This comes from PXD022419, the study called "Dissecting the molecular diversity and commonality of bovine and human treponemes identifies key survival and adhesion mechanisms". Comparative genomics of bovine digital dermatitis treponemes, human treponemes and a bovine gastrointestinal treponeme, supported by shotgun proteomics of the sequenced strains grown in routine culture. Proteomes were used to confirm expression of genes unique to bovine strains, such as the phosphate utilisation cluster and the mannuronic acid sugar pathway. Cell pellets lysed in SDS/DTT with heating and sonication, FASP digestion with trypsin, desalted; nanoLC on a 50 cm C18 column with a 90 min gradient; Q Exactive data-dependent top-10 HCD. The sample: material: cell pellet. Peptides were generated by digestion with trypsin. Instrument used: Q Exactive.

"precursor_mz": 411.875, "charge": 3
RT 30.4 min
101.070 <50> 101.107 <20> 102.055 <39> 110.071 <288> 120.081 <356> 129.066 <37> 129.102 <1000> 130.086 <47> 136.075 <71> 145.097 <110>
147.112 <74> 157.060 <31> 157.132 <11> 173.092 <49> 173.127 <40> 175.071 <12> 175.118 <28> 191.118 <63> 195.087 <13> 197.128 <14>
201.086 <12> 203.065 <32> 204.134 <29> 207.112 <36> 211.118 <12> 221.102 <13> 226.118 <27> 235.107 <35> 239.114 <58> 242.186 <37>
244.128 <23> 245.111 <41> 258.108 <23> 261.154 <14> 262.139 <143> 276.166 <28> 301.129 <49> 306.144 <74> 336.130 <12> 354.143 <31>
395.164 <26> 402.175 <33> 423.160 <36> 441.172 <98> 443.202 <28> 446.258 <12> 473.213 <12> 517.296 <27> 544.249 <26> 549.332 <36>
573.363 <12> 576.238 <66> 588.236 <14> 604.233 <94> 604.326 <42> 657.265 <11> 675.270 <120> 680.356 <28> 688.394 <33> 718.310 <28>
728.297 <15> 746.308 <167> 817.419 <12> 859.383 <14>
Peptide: ISDTHYAALKD [very high]
Modifications: none | Calculated mass: 1232.6037 Da | Bonds covered: 6 of 10 | Protein: ABC transporter domain-containing protein (HMPREF9195_01698, A0AA87NQH4) | Residues: 299-309 | Order taken from the database: I1-T4, K10-D11
Peak labels: y2 262.14 | y4 446.26 | y5 517.30 | y6 680.36 | y7 817.42 | b8 859.38 | y2-H2O 244.13 | y2-NH3 245.11 | a2 173.13 | imm. K 101.11 | imm. H 110.07 | imm. Y 136.08